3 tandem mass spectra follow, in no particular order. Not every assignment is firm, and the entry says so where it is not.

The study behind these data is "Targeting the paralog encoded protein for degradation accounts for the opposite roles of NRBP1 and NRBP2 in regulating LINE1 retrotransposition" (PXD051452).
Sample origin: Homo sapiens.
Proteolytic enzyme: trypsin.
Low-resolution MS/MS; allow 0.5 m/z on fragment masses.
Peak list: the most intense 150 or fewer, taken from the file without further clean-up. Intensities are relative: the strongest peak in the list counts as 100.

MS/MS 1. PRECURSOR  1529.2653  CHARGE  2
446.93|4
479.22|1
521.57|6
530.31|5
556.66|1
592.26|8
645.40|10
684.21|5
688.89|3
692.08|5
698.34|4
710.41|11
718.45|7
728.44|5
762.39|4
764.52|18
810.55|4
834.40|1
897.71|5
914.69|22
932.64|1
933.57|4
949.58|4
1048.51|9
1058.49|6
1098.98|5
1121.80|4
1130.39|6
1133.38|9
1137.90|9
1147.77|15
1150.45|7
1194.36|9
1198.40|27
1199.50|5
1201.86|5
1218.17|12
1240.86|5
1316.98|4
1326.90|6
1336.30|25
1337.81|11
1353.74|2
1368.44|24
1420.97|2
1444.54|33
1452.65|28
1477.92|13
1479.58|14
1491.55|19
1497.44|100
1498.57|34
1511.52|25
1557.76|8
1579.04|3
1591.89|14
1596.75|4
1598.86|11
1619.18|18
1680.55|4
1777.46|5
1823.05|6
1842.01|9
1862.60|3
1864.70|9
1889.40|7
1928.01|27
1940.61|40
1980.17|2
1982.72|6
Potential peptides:
1) GPPAPATATPAPTSPFPSATAGSM(+15.99)TYSLVAPK (confidence 35%)
2) another sequence or form (confidence 65%)
Measured neutral mass: 3056.516 Da
Fragment annotation: 1240.86: y12, 1596.75: y16, 1928.01: y19, 1098.98: y22++, 1147.77: y23++, 1198.40: y24++, 1368.44: y28++, 1452.65: y30++, 592.26: b7, 764.52: b9, 932.64: b11, 1130.39: b13, 1823.05: y18-H2O, 645.40: b8-H2O, 914.69: b11-H2O

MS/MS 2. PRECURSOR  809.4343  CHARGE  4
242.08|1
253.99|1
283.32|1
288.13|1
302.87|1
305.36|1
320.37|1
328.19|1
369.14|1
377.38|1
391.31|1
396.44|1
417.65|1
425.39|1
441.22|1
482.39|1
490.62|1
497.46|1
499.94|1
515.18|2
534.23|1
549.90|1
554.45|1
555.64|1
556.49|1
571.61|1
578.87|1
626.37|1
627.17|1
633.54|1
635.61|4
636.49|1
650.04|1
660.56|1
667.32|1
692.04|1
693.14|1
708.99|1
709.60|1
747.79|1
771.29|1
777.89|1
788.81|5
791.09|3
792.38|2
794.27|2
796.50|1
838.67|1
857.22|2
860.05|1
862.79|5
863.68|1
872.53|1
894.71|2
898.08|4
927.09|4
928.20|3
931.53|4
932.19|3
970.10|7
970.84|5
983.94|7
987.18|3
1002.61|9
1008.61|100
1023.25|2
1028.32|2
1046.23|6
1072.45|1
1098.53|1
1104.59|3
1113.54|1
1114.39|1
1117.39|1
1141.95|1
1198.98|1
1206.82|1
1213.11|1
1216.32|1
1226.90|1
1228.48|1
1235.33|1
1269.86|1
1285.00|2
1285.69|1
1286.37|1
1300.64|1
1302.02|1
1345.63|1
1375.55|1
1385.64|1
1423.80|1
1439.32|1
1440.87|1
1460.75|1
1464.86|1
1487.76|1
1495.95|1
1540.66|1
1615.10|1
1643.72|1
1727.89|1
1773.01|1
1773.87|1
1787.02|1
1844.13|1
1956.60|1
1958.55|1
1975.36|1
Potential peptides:
1) VIDDTNITRLQLETEIEALKE(+14.02)ELLFM(+15.99)K (confidence 35%)
2) VIDDTNITRLQLETEIEALKEE(+14.02)LLFM(+15.99)K (confidence 30%)
3) VIDDTNITRLQLETEIEALK(+14.02)EELLFM(+15.99)K (confidence 10%)
4) VIDDTNITRLQLETEIE(+14.02)ALKEELLFM(+15.99)K (confidence 10%)
5) another sequence or form (confidence 15%)
Measured neutral mass: 3233.708 Da
Fragment annotation (first sequence): 927.09: y15++, 1104.59: y18++, 788.81: y19+++, 898.08: y22+++, 931.53: y23+++, 970.10: y24+++, 1008.61: y25+++, 1046.23: y26+++, 515.18: b9++, 635.61: b11++, 894.71: b23+++, 1002.61: y25-H2O+++ or y25-NH3+++

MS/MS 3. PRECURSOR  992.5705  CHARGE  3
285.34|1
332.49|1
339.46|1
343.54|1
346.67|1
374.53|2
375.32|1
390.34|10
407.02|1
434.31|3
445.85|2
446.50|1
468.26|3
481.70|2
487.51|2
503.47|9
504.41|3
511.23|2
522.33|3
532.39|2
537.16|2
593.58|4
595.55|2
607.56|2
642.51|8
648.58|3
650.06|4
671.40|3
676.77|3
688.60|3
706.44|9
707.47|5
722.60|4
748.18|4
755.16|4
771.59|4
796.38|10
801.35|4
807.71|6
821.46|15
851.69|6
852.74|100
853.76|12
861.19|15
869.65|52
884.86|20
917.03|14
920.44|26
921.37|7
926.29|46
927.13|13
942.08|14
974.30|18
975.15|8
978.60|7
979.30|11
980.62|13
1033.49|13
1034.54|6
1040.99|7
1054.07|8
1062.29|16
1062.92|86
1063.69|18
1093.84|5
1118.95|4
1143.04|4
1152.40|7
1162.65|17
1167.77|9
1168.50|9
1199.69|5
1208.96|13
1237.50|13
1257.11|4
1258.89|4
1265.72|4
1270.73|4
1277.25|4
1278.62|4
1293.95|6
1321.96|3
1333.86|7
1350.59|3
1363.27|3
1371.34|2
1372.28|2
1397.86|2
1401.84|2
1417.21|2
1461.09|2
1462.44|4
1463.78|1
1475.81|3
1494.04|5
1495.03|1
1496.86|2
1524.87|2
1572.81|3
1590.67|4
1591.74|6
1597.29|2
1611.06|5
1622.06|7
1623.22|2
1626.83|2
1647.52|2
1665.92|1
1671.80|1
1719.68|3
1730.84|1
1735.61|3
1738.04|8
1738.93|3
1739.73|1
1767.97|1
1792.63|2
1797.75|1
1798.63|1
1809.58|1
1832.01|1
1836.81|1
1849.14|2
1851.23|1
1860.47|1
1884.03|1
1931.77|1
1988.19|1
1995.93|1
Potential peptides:
1) (+26.02)-HLILPEKYPPPTELLDLQPLPVSALR (confidence 75%)
2) another sequence or form (confidence 25%)
Measured neutral mass: 2974.690 Da
Fragment annotation: 642.51: y6, 852.74: y8, 980.62: y9, 1093.84: y10, 1208.96: y11, 1321.96: y12, 978.60: y18++, 1237.50: y22++, 1350.59: y24++, 390.34: b3, 503.47: b4, 771.59: b13++, 884.86: b15++, 942.08: b16++, 1062.92: b18++, 1167.77: b20++, 504.41: b4 isotope, 853.76: y8 isotope